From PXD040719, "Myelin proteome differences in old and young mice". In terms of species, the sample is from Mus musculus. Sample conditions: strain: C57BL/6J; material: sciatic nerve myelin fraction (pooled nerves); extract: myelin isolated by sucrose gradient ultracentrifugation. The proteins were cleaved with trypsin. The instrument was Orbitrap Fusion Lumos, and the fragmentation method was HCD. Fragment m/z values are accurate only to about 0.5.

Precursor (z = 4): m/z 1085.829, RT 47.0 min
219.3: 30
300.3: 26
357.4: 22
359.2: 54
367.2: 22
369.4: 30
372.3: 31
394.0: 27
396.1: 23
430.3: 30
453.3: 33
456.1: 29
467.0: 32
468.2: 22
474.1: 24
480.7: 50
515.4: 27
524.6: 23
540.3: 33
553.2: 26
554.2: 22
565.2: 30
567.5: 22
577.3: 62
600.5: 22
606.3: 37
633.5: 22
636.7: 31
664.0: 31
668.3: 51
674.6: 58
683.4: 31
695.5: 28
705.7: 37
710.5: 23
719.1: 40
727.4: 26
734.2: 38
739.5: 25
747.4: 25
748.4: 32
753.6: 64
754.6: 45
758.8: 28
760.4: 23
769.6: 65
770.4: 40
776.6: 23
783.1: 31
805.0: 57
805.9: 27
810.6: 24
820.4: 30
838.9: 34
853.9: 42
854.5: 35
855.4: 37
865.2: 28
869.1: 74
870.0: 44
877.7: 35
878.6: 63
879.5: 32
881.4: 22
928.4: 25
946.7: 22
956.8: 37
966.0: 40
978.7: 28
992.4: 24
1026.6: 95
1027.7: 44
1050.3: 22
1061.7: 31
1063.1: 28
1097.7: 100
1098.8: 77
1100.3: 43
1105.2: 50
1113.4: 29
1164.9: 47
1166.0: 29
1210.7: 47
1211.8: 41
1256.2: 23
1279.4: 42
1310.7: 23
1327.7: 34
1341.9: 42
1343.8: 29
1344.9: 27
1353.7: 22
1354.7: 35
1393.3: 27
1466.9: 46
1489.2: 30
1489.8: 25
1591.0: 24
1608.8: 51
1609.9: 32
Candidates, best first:
1. TAEFQMTFHLFIAAFVGAAATLVSLLTFMIAATYNFAVLK [near certain, 99%]
Modifications: none
Elemental formula: C208H315N45O52S2
Share of listed intensity explained: 32%
Cleavages seen: 14 of 39
Protein's organism: Mus musculus
Precursor neutral mass: 4339.287 Da
Residues the ladder does not order: T1-F11, V16-G17, T21-F28, A32-T33, Y34-F36, V38-K40
Peak assignments: 1097.7 -> y10, 1026.6 -> y9, 1098.8 -> y10 M+1, 769.6 -> b13++, 878.6 -> b15++, 577.3 -> b5 or y5, 805.0 -> b14++, 359.2 -> y3, 1608.8 -> b14, 1210.7 -> y11, 1466.9 -> b12, 1027.7 -> y9 M+1, 1341.9 -> y12, 1211.8 -> y11 M+1, 734.2 -> b12++, 956.8 -> b17++, 854.5 -> y7, 1609.9 -> b14 M+1, 430.3 -> y4, 1063.1 -> b20++, 1393.3 -> y27-H2O++, 928.4 -> b16++ or a8, 1310.7 -> b25-H2O++, 1353.7 -> b11